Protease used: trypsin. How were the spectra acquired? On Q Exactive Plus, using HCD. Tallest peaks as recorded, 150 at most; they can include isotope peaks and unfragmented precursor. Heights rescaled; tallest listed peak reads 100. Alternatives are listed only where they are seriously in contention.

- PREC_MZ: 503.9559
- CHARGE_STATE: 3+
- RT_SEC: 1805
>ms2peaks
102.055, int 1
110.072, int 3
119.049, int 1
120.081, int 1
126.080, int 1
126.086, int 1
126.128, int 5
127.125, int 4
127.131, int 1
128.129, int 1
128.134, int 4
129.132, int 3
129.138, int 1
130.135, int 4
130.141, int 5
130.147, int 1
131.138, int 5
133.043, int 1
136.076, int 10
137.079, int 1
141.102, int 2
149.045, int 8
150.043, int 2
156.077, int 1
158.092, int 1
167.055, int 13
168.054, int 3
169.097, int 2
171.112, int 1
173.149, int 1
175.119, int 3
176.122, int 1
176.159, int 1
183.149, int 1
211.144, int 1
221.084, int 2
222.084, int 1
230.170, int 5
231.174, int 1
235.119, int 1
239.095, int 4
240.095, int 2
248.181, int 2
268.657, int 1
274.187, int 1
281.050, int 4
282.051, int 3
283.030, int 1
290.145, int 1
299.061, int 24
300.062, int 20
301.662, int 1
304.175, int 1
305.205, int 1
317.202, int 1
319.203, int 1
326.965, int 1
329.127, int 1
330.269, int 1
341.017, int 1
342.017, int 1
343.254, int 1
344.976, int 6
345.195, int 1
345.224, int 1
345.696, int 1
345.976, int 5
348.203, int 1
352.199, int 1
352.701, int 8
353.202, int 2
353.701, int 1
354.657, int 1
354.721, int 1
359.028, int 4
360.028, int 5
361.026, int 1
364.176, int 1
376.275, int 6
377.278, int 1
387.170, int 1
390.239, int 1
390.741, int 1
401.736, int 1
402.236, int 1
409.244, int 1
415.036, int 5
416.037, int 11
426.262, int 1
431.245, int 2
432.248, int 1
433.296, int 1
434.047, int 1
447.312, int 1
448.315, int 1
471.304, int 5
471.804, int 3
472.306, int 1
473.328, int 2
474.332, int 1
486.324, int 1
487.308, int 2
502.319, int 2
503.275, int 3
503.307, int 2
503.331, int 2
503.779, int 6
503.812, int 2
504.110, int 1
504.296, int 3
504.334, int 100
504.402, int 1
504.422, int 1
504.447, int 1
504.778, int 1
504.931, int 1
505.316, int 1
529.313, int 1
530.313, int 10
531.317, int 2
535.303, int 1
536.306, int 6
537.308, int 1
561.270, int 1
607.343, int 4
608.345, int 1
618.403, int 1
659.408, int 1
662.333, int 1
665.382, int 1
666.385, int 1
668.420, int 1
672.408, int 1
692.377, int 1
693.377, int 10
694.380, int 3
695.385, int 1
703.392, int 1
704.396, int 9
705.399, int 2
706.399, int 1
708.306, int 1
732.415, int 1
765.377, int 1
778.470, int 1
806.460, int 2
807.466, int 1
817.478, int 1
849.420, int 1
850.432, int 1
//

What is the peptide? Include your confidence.
1. [TMT6plex]-SNVYIPAC[Carbamidomethyl]K[TMT6plex], 0.99

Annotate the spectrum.
126.128	reporter ion
127.125	reporter ion
127.131	reporter ion
128.129	reporter ion
128.134	reporter ion
129.132	reporter ion
129.138	reporter ion
130.135	reporter ion
130.141	reporter ion
130.147	reporter ion
131.138	reporter ion
133.043	imm C(cam)
136.076	imm Y
137.079	imm Y M+1
230.170	whole tag
231.174	whole tag M+1
268.657	y2(2+)
304.175	y3(2+)
317.202	b1
329.127	int. PAC[Carbamidomethyl]
352.701	y4(2+)
353.202	y4(2+) M+1
353.701	y4(2+) M+2
376.275	y1
377.278	y1 M+1
409.244	y5(2+)
431.245	b2
432.248	b2 M+1
502.319	a3
530.313	b3
531.317	b3 M+1
536.306	y2
537.308	y2 M+1
607.343	y3
608.345	y3 M+1
665.382	a4
666.385	a4 M+1
693.377	b4
694.380	b4 M+1
695.385	b4 M+2
704.396	y4
705.399	y4 M+1
706.399	y4 M+2
778.470	a5
806.460	b5
807.466	b5 M+1
817.478	y5

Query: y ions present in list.
y1, y2, y3, y4 and y5.

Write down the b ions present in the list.
b1, b2, b3, b4 and b5.